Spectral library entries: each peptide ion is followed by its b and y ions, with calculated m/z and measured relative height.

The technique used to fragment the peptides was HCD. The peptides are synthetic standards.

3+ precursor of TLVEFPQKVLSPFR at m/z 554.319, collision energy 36
175.1190	18	y1
210.1237	2	y3^2
215.1390	72	b2
314.2074	2	b3
419.2401	31	y3
423.7634	6	y7^2
487.7927	6	y8^2
506.2722	59	y4
536.3191	96	y9^2
609.8533	44	y10^2
619.3562	100	y5
674.3746	9	y11^2
718.4246	96	y6
723.9088	27	y12^2
846.5196	83	y7
974.5782	29	y8
1042.5931	2	b9
1071.6310	78	y9
1218.6993	10	y10

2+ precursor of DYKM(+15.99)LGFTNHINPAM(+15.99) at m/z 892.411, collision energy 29
166.0532	18	y1
237.0903	10	y2
334.1431	100	y3
407.1925	13	b3
448.1860	28	y4
554.2279	10	b4
612.2793	5	b10^2
667.3120	17	b5
668.8214	10	b11^2
698.3290	8	y6
724.3334	10	b6
725.8428	17	b12^2
753.3656	20	y13^2
774.3692	13	b13^2
809.8878	36	b14^2
834.8973	23	y14^2
913.4196	15	y8
1060.4880	8	y9
1117.5095	32	y10
1223.5514	5	b10
1230.5936	14	y11
1336.6354	14	b11
1377.6290	6	y12
1450.6783	14	b12

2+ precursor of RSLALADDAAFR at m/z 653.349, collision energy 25
175.1190	22	y1
244.1404	2	b2
322.1874	2	y2
393.2245	2	y3
428.2616	3	b4
457.2405	4	b9^2
464.2616	100	y4
492.7591	4	b10^2
541.3456	3	b5
579.2885	66	y5
612.3828	3	b6
694.3155	4	y6
727.4097	59	b7
765.3526	5	y7
842.4366	80	b8
878.4366	3	y8
913.4738	4	b9
949.4738	2	y9
984.5109	14	b10
1062.5579	3	y10
1131.5793	13	b11
1149.5898	13	y11

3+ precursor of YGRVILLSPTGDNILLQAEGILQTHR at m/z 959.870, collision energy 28
175.1190	19	y1
312.1779	12	y2
377.1932	3	b3
412.7405	6	y7^2
413.2256	26	y3
476.2616	5	b4
477.2618	9	y8^2
512.7803	11	y9^2
541.2841	29	y4
576.8096	13	y10^2
589.3456	23	b5
633.3517	20	y11^2
636.8510	5	b12^2
654.3682	45	y5
689.8937	14	y12^2
693.8724	65	b13^2
702.4297	17	b6
750.4145	87	b14^2
767.4523	14	y6
803.4572	5	y14^2
806.9565	28	b15^2
815.5138	62	b7
824.4737	77	y7
863.4985	16	b16^2
902.5458	53	b8
953.5163	75	y8
963.0464	9	b18^2
988.5316	11	y18^2
1024.5535	100	y9
1027.5676	4	b19^2
1032.0476	7	y19^2
1056.0784	7	b20^2
1100.6462	9	b10
1152.6119	93	y10
1265.6960	70	y11
1272.6947	14	b12
1378.7802	41	y12
1386.7375	28	b13
1491.8641	4	y13
1499.8217	21	b14
1612.9058	17	b15
1725.9897	11	b16

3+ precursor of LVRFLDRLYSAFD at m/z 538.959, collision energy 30
134.0448	32	y1
281.1132	14	y2
588.8480	3	b9^2
632.3641	19	b10^2
667.8826	100	b11^2
741.4168	55	b12^2
744.4403	3	b6

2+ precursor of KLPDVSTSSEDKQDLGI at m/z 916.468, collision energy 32
132.1019	7	y1
189.1234	25	y2
242.1863	68	b2
302.2074	13	y3
454.2660	26	b4
545.2930	8	y5
553.3344	26	b5
640.3665	11	b6
644.3250	7	b12^2
673.3879	33	y6
708.3542	15	b13^2
741.4141	10	b7
765.8677	56	b14^2
788.4149	22	y7
795.8783	100	y15^2
822.4098	34	b15^2
828.4462	7	b8
850.9205	13	b16^2
852.4203	12	y16^2
915.4782	6	b9
917.4575	10	y8
1004.4895	31	y9
1044.5208	10	b10
1091.5215	36	y10
1159.5477	22	b11
1192.5692	21	y11
1279.6012	39	y12
1287.6427	9	b12
1378.6697	15	y13
1493.6965	5	y14
1590.7494	12	y15

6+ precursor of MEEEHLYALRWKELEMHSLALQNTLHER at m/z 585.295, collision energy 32
175.1190	23	y1
221.1139	22	y3^2
261.0904	15	b2
277.6559	5	y4^2
304.1616	19	y2
328.6208	7	b5^2
385.2012	6	y6^2
441.2205	100	y3
449.2305	5	y7^2
473.5881	6	y12^3
505.7725	11	y8^2
517.2683	10	y13^3
541.2911	22	y9^2
554.3045	49	y4
597.8331	12	y10^2
640.9914	7	y16^3
641.3491	21	y11^2
655.3522	25	y5
656.2344	10	b5
709.8786	8	y12^2
742.6872	3	b17^3
769.3951	57	y6
771.6979	3	b18^3
809.3926	9	b19^3
833.0716	14	b20^3
870.7663	4	b21^3
896.4622	3	y15^2
897.4537	19	y7
913.4525	3	b22^3
979.4775	3	b15^2
1010.5378	7	y8
1081.5748	6	y9

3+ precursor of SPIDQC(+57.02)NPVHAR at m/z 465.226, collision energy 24
175.1190	14	y1
185.0921	31	b2
192.1111	6	y3^2
246.1561	13	y2
290.1717	28	y5^2
298.1761	12	b3
347.1932	5	y6^2
383.2150	66	y3
413.2031	9	b4
427.2085	11	y7^2
482.2834	11	y4
491.2378	21	y8^2
541.2617	6	b5
548.7513	100	y9^2
579.3362	51	y5
605.2933	69	y10^2
610.2798	7	b11^2
653.8197	9	y11^2
693.3791	12	y6
701.2923	5	b6
815.3352	21	b7
853.4097	12	y7